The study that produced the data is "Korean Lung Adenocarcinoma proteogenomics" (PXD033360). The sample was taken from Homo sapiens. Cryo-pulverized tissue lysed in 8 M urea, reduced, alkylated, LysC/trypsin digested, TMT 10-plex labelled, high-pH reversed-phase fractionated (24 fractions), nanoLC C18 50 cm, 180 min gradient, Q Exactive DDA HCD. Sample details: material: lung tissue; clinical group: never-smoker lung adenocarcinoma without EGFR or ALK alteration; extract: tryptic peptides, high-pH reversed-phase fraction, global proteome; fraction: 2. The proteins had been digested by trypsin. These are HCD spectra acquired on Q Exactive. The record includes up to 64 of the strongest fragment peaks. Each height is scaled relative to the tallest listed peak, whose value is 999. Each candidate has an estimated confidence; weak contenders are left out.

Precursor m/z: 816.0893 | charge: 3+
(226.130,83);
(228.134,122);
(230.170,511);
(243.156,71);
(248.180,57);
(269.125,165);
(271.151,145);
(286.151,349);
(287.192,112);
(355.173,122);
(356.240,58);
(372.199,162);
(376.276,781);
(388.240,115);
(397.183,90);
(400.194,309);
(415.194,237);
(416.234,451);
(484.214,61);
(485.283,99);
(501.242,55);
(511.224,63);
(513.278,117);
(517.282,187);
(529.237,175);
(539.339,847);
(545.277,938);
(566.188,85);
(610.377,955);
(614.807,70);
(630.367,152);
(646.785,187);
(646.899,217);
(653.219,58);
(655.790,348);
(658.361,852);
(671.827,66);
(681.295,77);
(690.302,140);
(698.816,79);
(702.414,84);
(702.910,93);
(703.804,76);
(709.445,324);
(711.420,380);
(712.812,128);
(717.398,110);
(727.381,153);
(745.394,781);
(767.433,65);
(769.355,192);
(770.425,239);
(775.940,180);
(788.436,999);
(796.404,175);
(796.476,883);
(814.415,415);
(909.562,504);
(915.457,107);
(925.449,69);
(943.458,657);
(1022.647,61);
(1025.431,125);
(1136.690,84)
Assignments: y1 = 376.276 | y2 = 539.339 | y3 = 610.377 | y4 = 709.445 | y5 = 796.476 | y6 = 909.562 | y7 = 1022.647 | y8 = 1136.690 | y9^2 = 646.899 | y10^2 = 711.420 | y11^2 = 775.940 | b1 = 287.192 | b2 = 416.234 | b3 = 545.277 | b4 = 658.361 | b5 = 745.394 | b7 = 1025.431 | b9^2 = 655.790 | b10^2 = 712.812 | b11^2 = 769.355 | y10-H2O^2 = 702.414 | y10-NH3^2 = 702.910 | y11-NH3^2 = 767.433 | b5-H2O = 727.381 | b9-H2O^2 = 646.785 | b10-H2O^2 = 703.804 | a2 = 388.240 | a3 = 517.282 | a4 = 630.367 | a5 = 717.398 | internal NL = 228.134 | internal RN-CO = 243.156 | internal RN = 271.151 | internal ER = 286.151 | internal EER-H2O = 397.183 | internal ERN = 400.194 | internal EER = 415.194 | internal ERNL = 513.278 | internal EERN = 529.237 | internal C(+47.98)EER = 566.188 | tag ion = 230.170
Leading candidate: (+229.16)-GEELSC(+47.98)EERNLLSVAYK(+229.16) [90%]
PTMs: a TMT 6/10/11-plex tag on the N-terminus, trioxidation on C6 and a TMT 6/10/11-plex tag on K17
Molecular formula: C98[13C]8H174N24[15N]2O37S
Precursor mass error: -0.1 ppm
Cleavages seen: 16 of 16
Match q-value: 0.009